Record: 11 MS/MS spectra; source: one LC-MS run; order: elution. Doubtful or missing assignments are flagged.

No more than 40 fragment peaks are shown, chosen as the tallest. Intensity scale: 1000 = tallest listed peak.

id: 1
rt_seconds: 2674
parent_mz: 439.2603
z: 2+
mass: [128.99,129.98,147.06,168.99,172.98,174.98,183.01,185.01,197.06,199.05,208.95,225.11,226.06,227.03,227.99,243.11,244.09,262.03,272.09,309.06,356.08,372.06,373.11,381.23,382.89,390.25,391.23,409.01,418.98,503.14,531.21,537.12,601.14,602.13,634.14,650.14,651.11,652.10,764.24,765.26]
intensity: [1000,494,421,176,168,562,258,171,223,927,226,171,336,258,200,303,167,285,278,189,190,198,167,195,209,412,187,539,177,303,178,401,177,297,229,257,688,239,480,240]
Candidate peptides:
1. LLNKFDK | 0.95
Modified residues: none; Share of listed intensity explained: 47%; Backbone bonds with an ion: 6 of 6; Organism: Homo sapiens
Ions assigned: 128.99 y1-H2O, 147.06 y1, 199.05 a2, 208.95 b2-H2O, 227.03 b2, 262.03 y2, 409.01 y3, 537.12 y4, 634.14 y5-NH3, 651.11 y5, 652.10 y5 13C, 764.24 y6, 765.26 y6 13C

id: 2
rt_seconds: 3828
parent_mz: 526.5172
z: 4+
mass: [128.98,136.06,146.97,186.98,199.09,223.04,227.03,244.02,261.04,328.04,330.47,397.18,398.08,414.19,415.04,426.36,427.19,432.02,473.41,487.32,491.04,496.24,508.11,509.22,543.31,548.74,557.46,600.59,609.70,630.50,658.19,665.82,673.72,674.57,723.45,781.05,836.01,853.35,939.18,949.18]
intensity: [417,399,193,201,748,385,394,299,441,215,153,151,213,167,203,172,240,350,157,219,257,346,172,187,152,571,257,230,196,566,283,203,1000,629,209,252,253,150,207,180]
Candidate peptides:
1. LLTSQDVSYDEARNLHNK | 0.99
Modified residues: none; Share of listed intensity explained: 61%; Backbone bonds with an ion: 12 of 17; Organism: Homo sapiens
Ions assigned: 128.98 y1-H2O, 136.06 imm(Y), 146.97 y1, 199.09 a2, 227.03 b2, 244.02 y2-NH3, 261.04 y2, 328.04 b3, 397.18 b4-H2O, 398.08 y3, 415.04 b4, 491.04 y8^2+, 543.31 b5, 548.74 y9^2+, 630.50 y10^2+, 658.19 b6, 673.72 y11^2+, 723.45 y12^2+, 781.05 y13^2+, 853.35 b15^2+, 939.18 y16^2+

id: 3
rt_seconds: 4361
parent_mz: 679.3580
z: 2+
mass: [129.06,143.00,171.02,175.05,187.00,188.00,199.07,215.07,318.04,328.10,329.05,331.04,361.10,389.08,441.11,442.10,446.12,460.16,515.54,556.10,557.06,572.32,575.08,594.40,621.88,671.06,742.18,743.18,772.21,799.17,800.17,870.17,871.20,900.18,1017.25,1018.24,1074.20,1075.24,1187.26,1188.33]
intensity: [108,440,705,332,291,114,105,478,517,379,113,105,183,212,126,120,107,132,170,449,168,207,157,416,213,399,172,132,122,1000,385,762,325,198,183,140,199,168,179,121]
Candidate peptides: no peptide assigned

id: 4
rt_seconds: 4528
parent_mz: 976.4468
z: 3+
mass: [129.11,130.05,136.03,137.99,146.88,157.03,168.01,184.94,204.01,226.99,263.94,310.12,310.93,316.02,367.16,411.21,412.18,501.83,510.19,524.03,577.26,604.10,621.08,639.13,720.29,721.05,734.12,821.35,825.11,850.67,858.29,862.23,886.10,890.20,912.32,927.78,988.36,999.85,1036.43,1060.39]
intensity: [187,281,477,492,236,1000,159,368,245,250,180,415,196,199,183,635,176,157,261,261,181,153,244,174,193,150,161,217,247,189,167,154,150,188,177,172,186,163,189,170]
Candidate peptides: no reliable match

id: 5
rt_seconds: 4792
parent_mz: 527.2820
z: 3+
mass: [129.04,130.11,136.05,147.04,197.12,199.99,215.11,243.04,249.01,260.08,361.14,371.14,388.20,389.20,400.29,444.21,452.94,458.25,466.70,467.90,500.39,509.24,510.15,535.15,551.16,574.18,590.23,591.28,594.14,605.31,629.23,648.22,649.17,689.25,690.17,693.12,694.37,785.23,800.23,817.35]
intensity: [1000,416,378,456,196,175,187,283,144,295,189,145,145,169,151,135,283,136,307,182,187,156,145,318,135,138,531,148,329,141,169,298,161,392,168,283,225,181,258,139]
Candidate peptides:
1. KLENM(ox)YHLFQLK | 0.99
Modified residues: oxidation on M5; Share of listed intensity explained: 43%; Backbone bonds with an ion: 7 of 11; Organism: Homo sapiens
Ions assigned: 129.04 y1-H2O, 136.05 imm(Y), 147.04 y1, 243.04 y2-NH3 or b4^2+, 260.08 y2, 371.14 b3, 388.20 y3, 389.20 b6-H2O^2+, 466.70 b7^2+, 535.15 y4, 605.31 y9^2+, 648.22 y5, 649.17 y5 13C, 785.23 y6

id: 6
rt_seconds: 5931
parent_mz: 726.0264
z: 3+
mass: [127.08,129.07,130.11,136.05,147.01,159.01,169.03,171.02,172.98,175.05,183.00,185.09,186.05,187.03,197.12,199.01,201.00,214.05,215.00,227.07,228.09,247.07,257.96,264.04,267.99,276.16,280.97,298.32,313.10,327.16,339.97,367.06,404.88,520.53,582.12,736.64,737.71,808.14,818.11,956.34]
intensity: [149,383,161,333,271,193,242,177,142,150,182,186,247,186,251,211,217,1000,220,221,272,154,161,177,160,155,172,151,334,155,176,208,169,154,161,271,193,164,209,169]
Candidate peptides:
1. VNVVQYPELSDHEFIEEK picked at isotope +1 | 0.90
Modified residues: none; Share of listed intensity explained: 37%; Backbone bonds with an ion: 5 of 17
Ions assigned: 129.07 y1-H2O, 136.05 imm(Y), 147.01 y1, 186.05 a2, 197.12 b2-NH3, 214.05 b2, 276.16 y2, 313.10 b3, 736.64 y12^2+

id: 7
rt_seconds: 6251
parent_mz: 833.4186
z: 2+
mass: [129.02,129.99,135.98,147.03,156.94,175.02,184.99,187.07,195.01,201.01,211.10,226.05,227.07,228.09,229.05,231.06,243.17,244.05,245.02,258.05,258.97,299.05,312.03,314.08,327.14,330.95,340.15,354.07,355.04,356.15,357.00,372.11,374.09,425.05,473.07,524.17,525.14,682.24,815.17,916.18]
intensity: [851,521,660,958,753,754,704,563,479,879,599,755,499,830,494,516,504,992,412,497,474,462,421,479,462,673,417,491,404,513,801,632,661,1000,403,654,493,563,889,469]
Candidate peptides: unknown

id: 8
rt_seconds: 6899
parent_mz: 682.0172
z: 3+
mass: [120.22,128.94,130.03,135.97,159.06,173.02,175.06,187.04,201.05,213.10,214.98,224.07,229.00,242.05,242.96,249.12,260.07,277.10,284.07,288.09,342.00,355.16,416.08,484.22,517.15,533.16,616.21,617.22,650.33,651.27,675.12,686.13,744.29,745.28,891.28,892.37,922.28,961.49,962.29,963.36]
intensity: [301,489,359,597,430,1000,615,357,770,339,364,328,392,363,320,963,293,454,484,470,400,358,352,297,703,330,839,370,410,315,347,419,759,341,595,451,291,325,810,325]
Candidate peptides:
1. ASTIFSTGTESAFQVTQIR | 0.99
Modified residues: none; Share of listed intensity explained: 37%; Backbone bonds with an ion: 10 of 18; Organism: Homo sapiens
Ions assigned: 159.06 b2, 175.06 y1, 260.07 b3, 288.09 y2, 416.08 y3, 517.15 y4, 616.21 y5, 617.22 y5 13C, 744.29 y6, 745.28 y6 13C, 891.28 y7, 962.29 y8, 963.36 y8 13C

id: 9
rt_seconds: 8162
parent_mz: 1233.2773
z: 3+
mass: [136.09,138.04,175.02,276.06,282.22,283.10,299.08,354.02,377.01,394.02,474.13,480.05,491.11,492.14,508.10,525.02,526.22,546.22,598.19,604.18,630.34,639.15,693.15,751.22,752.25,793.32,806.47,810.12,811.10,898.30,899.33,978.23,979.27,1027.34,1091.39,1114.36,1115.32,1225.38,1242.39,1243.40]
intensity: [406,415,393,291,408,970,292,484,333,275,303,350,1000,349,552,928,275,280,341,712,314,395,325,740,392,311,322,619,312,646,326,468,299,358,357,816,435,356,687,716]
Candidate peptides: unknown

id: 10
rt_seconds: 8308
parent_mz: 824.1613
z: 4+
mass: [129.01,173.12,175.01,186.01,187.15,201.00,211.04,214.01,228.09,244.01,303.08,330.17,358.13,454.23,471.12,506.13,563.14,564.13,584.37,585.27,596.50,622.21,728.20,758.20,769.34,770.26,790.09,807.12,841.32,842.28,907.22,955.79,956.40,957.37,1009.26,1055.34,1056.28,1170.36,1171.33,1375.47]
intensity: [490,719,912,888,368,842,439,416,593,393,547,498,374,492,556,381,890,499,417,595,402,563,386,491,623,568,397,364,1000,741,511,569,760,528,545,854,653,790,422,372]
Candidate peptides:
1. NVKENIQDNISLFSLGM(ox)GFDVDYDFLKR | 0.99
Modified residues: oxidation on M17; Share of listed intensity explained: 42%; Backbone bonds with an ion: 10 of 27; Organism: Homo sapiens
Ions assigned: 175.01 y1, 186.01 a2, 214.01 b2, 303.08 y2, 471.12 b4, 563.14 y4, 585.27 b5, 758.20 b13^2+, 841.32 y6, 956.40 y7, 957.37 y7 13C, 1055.34 b9 or y8, 1170.36 y9, 1171.33 y9 13C

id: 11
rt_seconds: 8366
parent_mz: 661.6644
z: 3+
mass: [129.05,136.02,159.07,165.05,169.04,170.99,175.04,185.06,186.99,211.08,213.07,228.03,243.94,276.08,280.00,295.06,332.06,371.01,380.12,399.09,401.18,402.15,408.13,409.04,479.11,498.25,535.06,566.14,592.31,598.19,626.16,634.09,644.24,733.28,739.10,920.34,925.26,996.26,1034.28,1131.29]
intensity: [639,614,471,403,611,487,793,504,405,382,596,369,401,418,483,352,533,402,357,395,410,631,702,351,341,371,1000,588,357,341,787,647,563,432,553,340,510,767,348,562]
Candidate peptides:
1. M(ox)FIFAILPDGEVVGDSEK | 0.99
Modified residues: oxidation on M1; Share of listed intensity explained: 37%; Backbone bonds with an ion: 9 of 17; Organism: Homo sapiens
Ions assigned: 129.05 y1-H2O, 276.08 y2, 295.06 b2, 380.12 a3, 408.13 b3, 535.06 y5, 566.14 y11^2+, 626.16 b5 or b11^2+, 634.09 y6, 733.28 y7, 739.10 b6, 1034.28 y10, 1131.29 y11

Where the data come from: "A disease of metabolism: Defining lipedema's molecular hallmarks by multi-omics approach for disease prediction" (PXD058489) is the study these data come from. Source species: Homo sapiens. Conditions of this sample: run type: fraction series; material: subcutaneous adipose tissue; fraction: gel slice 1. The sample was digested using trypsin. MS instrument: Orbitrap Fusion Lumos. Fragment m/z values are accurate only to about 0.5.